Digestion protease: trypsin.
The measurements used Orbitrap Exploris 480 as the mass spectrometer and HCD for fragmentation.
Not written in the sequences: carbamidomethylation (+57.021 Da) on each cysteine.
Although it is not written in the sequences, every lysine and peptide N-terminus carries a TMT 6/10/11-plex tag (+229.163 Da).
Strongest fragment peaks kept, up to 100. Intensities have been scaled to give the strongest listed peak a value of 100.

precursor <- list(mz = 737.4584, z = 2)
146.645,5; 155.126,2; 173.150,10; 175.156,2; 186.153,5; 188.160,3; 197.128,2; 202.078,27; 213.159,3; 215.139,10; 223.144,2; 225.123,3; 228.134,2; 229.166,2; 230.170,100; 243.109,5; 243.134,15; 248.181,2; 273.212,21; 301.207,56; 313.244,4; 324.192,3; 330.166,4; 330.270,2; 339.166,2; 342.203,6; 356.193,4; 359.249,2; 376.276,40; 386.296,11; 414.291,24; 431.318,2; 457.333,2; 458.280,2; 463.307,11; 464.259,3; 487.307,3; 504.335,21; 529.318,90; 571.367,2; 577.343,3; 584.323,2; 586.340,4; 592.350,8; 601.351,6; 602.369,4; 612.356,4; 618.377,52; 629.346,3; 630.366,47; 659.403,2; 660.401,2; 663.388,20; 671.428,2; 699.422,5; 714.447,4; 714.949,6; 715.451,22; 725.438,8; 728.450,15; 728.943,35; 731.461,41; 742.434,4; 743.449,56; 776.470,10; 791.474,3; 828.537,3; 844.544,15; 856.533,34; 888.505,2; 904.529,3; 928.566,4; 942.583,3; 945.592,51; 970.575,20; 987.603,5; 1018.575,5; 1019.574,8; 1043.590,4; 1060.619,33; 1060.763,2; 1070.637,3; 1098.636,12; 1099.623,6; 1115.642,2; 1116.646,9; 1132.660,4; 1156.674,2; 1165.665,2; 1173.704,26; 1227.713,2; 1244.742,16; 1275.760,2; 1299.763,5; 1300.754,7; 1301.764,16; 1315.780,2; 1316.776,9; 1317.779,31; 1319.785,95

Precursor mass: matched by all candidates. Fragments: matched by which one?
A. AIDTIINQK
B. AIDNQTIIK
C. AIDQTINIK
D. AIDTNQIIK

Choice A (AIDTIINQK). Matches among the b and y ions: 16 for A, 8 for B, 8 for C and 10 for D.

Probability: 99%
Annotation: int. TI-18 197.13, int. TI 215.14, int. IN 228.13, cleaved tag 230.17, int. NQ 243.11, a1 273.21, b1 301.21, int. IDT 330.17, int. INQ 356.19, y1-17 359.25, y1 376.28, a2 386.30, b2 414.29, y2-17 487.31, y2 504.34, b3 529.32, y3-17 601.35, a4 602.37, b4-18 612.36, y3 618.38, b4 630.37, a5 715.45, b5-18 725.44, parent-18(2+) 728.45, parent-17(2+) 728.94, y4 731.46, b5 743.45, a6 828.54, y5 844.54, b6 856.53, y6-17 928.57, a7 942.58, y6 945.59, b7 970.58, y7-17 1043.59, y7 1060.62, a8 1070.64, b8 1098.64, y8-17 1156.67, y8 1173.70